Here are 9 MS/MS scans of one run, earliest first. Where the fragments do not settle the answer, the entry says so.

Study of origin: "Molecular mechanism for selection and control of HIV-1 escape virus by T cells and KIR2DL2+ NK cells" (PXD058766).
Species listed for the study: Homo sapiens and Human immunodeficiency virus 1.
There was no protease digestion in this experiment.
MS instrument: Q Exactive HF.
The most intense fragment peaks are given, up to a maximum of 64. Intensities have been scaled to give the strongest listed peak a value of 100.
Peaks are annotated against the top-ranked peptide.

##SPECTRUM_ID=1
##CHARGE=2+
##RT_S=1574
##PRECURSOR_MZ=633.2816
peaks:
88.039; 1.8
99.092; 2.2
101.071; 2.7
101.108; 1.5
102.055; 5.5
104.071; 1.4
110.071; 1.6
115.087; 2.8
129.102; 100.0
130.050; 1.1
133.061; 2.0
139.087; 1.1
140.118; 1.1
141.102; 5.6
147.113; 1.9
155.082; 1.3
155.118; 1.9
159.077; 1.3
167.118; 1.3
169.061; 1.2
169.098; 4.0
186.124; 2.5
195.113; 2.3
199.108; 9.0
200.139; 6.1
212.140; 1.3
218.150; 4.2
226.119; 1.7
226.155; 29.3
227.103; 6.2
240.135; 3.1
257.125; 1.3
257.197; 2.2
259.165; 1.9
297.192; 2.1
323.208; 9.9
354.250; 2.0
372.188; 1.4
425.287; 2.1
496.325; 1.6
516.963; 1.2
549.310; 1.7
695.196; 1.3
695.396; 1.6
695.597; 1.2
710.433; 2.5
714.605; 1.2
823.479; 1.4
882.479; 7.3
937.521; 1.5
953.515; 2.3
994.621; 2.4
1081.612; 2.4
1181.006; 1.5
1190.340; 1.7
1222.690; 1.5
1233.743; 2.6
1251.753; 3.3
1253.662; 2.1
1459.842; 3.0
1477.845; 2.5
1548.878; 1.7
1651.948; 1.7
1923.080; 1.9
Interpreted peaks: -
Peptide: not identified

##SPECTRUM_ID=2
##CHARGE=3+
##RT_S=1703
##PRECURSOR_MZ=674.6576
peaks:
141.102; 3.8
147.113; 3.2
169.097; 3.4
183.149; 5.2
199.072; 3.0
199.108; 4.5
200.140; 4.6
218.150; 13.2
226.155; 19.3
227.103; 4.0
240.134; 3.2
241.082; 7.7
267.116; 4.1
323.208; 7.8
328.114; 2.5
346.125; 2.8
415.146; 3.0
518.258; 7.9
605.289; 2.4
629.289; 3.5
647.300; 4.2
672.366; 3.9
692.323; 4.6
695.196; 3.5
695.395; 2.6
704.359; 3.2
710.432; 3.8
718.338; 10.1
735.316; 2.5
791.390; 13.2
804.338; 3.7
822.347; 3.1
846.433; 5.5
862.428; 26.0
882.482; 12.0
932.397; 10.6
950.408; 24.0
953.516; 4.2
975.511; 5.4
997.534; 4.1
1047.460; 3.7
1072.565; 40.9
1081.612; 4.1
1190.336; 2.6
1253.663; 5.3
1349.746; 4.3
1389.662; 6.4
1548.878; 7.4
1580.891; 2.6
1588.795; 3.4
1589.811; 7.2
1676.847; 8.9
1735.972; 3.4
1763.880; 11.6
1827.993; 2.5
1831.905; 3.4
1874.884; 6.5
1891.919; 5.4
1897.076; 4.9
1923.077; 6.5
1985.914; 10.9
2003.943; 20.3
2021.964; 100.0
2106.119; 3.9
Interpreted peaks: 704.359 is y6, 791.390 is y7 +S, 862.428 is y8 +A, 975.511 is y9 +L, 1072.565 is y10 +P, 1589.811 is y15, 1676.847 is y16 +S, 1763.880 is y17 +S, 346.125 is b3 +[Acetyl]-SES, 735.316 is b7, 822.347 is b8 +S, 950.408 is b9 +Q, 1047.460 is b10 +P, 1831.905 is b17, 241.082 is b2-H2O, 328.114 is b3-H2O, 415.146 is b4-H2O, 804.338 is b8-H2O, 932.397 is b9-H2O, 2021.964 is precursor
Peptide: [Acetyl]-SESSSKSSQPLASKQEKDG 0.99
Protein match: High mobility group protein HMG-I/HMG-Y (HMGA1, P17096)
Taxon: Homo sapiens
Residues the ladder does not order: S1-E2, S5-S7, K14-K17, D18-G19

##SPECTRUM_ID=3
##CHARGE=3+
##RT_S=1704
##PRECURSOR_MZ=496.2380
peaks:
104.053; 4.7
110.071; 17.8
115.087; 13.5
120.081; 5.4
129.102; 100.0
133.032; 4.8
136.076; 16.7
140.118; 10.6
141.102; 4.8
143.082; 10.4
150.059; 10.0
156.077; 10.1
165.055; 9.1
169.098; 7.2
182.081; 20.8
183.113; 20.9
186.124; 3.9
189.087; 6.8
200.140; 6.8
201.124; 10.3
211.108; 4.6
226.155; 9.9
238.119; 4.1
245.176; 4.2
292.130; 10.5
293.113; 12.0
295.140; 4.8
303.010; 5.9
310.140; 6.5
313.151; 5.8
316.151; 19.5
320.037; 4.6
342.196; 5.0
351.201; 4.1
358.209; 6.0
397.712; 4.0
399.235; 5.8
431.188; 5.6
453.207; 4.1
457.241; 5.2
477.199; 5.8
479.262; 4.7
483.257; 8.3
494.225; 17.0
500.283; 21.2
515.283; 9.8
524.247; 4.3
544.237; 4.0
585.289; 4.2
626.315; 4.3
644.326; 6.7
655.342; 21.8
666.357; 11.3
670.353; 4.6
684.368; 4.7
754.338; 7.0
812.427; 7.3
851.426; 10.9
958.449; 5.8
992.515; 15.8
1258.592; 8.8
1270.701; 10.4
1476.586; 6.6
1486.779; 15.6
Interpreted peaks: -
Peptide: not identified

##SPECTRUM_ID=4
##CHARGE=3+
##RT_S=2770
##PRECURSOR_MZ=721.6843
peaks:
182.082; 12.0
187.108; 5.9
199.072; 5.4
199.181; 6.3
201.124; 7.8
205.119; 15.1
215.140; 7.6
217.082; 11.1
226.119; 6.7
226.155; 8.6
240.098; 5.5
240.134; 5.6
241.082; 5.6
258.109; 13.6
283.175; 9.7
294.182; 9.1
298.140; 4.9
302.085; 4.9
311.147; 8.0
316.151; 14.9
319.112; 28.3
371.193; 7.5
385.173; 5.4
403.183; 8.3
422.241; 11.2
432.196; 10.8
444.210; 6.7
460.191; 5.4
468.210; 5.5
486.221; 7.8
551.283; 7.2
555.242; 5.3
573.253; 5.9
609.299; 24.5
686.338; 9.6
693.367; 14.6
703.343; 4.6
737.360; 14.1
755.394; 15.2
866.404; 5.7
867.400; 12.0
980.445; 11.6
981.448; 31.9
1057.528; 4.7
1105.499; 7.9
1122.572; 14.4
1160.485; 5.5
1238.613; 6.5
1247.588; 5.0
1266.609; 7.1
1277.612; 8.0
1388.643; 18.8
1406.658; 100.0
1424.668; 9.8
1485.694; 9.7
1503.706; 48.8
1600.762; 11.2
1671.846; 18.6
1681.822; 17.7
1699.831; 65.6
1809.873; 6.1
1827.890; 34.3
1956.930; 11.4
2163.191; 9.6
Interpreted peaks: -
Peptide: none found

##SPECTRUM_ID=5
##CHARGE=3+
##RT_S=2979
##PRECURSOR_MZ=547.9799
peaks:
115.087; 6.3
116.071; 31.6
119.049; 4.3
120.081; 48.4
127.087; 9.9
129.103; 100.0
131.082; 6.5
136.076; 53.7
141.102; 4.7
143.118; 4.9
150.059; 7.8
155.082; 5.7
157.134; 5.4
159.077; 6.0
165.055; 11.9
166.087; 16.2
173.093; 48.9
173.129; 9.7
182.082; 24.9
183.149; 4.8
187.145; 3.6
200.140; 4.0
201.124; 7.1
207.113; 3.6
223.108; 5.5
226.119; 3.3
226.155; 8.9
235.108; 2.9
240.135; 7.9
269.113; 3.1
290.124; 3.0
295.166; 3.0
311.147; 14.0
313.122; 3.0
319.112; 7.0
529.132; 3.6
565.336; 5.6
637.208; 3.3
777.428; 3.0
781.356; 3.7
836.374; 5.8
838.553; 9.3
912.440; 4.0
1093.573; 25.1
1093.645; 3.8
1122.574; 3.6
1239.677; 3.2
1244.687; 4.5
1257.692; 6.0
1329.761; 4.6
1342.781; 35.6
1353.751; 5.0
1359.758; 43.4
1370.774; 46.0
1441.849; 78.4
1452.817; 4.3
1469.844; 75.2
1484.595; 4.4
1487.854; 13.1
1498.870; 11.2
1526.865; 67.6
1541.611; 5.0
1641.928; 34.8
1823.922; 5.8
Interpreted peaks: 116.071 is y1 +P, 173.093 is y2 +G, 1359.758 is y12, 1487.854 is y13 +K, 155.082 is b2 +GP, 1257.692 is b11, 1370.774 is b12 +L, 1469.844 is b13 +V, 1526.865 is b14 +G, 1244.687 is y11-H2O, 1239.677 is b11-H2O, 1353.751 is b12-NH3, 1452.817 is b13-NH3, 127.087 is a2, 1342.781 is a12, 1441.849 is a13, 1498.870 is a14, 1641.928 is precursor, 173.129 is internal SL-CO, 201.124 is internal SL, 226.155 is internal PK, 120.081 is immonium F
Peptide: GPKPLFRRMSSLVGP 0.90
Protein match: B-lymphocyte antigen CD20 (MS4A1, P11836)
Taxon: Homo sapiens
Residues the ladder does not order: G1-P2, P4-S11

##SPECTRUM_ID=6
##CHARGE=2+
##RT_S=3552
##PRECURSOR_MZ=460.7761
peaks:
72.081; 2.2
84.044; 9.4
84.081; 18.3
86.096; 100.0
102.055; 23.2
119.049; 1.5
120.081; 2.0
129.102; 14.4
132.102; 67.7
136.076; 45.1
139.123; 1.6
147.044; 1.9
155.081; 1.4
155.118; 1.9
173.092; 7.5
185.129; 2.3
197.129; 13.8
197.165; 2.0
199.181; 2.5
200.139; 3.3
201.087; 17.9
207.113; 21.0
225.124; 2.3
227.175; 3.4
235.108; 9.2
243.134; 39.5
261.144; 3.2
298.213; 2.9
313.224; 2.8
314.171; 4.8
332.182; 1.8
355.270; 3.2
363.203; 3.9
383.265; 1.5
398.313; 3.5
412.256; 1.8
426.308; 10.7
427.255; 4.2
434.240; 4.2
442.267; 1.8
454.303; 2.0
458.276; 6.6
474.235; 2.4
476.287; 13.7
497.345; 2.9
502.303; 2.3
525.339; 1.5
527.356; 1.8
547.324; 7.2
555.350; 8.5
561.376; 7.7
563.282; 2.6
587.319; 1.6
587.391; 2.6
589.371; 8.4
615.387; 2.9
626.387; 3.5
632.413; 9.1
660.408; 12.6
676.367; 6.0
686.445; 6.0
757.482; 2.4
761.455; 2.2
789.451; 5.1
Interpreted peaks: 132.102 is y1 +L, 261.144 is y2 +E, 332.182 is y3 +A, 686.445 is y6 +KLI, 757.482 is y7 +A, 235.108 is b2 +YA, 363.203 is b3 +K, 476.287 is b4 +L, 589.371 is b5 +I, 660.408 is b6 +A, 789.451 is b7 +E, 243.134 is y2-H2O, 314.171 is y3-H2O, 427.255 is y4-H2O, 458.276 is b4-H2O, 207.113 is a2, 561.376 is a5, 632.413 is a6, 761.455 is a7, 173.092 is internal AE-CO, 185.129 is internal IA, 199.181 is internal LI-CO, 200.139 is internal AK, 201.087 is internal AE, 227.175 is internal LI, 298.213 is internal LIA, 313.224 is internal AKL, 355.270 is internal KLI, 426.308 is internal AKLI, 84.044 is immonium E-H2O, 84.081 is immonium K-NH3, 86.096 is immonium L/I, 102.055 is immonium E, 136.076 is immonium Y
Peptide: YAKLIAEL 0.99
Protein match: THO complex subunit 2 (THOC2, Q8NI27)
Taxon: Homo sapiens
Residues the ladder does not order: none

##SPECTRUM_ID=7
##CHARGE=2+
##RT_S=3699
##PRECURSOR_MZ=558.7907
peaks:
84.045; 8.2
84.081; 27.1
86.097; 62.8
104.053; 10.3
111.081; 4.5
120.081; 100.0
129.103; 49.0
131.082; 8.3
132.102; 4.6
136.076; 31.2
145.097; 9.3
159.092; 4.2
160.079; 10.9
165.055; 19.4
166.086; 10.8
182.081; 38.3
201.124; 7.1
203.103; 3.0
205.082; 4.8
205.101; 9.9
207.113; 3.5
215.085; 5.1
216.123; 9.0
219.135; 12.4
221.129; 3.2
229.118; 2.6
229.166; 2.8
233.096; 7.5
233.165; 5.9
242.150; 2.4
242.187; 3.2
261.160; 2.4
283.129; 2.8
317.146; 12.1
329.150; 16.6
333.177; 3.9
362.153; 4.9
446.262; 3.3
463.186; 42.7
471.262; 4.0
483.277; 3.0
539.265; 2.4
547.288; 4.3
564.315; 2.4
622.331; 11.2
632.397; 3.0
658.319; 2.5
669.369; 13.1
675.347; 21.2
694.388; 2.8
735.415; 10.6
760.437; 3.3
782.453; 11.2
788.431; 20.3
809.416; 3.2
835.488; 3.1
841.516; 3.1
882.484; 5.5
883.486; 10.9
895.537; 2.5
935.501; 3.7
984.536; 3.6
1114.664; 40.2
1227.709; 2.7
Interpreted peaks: 182.081 is y1 +Y, 329.150 is y2 +F, 547.288 is b5, 675.347 is b6 +Q, 788.431 is b7 +I, 935.501 is b8 +F, 658.319 is b6-NH3, 760.437 is a7, 84.045 is immonium E-H2O, 84.081 is immonium K-NH3, 86.097 is immonium L/I, 120.081 is immonium F, 136.076 is immonium Y
Peptide: KAFAEQIFY 0.85
Protein match: Uncharacterized aarF domain-containing protein kinase 5 (ADCK5, Q3MIX3)
Taxon: Homo sapiens
Residues the ladder does not order: K1-E5

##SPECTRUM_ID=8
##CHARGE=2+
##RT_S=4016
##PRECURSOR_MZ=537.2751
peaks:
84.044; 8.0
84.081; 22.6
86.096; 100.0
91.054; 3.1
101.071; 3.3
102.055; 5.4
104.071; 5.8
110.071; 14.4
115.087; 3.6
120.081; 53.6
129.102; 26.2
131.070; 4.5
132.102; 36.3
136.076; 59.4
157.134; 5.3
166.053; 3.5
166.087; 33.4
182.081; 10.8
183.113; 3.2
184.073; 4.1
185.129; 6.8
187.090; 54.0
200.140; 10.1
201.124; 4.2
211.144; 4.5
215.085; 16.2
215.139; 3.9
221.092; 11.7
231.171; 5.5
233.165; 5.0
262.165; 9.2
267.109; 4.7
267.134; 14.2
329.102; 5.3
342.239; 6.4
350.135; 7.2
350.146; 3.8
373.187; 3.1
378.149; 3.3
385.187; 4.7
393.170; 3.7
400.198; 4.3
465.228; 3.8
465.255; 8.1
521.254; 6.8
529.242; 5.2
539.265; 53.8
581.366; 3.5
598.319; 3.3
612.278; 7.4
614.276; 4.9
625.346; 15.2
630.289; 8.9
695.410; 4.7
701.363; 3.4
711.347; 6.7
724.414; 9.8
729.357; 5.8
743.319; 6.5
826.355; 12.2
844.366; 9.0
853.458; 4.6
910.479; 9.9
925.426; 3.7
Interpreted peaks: 166.087 is y1 +F, 625.346 is y5, 724.414 is y6 +V, 853.458 is y7 +E, 910.479 is y8 +G, 221.092 is b2 +YG, 350.135 is b3 +E, 84.044 is immonium E-H2O, 102.055 is immonium E, 120.081 is immonium F, 136.076 is immonium Y
Peptide: YGEVGRVFF 0.99
Protein match: Activator of basal transcription 1 (ABT1, Q9ULW3)
Taxon: Homo sapiens
Residues the ladder does not order: G5-F8

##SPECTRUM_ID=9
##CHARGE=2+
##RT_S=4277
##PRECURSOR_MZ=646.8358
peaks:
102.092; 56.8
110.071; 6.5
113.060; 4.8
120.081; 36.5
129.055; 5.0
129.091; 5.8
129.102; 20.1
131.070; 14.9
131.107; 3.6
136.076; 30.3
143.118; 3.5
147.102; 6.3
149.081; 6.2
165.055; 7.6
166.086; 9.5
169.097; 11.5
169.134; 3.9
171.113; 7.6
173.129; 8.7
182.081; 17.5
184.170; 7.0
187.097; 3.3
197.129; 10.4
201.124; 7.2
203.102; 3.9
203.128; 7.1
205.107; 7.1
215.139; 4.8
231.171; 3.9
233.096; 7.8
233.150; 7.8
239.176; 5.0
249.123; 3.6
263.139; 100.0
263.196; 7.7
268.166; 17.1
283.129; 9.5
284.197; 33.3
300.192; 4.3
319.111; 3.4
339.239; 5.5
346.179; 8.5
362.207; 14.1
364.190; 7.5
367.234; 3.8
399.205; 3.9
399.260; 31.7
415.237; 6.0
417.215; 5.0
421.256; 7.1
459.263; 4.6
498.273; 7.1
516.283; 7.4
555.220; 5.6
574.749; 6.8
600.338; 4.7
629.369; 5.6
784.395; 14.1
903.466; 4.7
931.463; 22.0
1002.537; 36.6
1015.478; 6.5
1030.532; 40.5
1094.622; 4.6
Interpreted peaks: 166.086 is y1 +F, 263.139 is y2 +P, 362.207 is y3 +V, 784.395 is b7, 931.463 is b8 +F, 1030.532 is b9 +V, 903.466 is a8, 1002.537 is a9, 120.081 is immonium F
Peptide: AARDLQEFVPF 0.80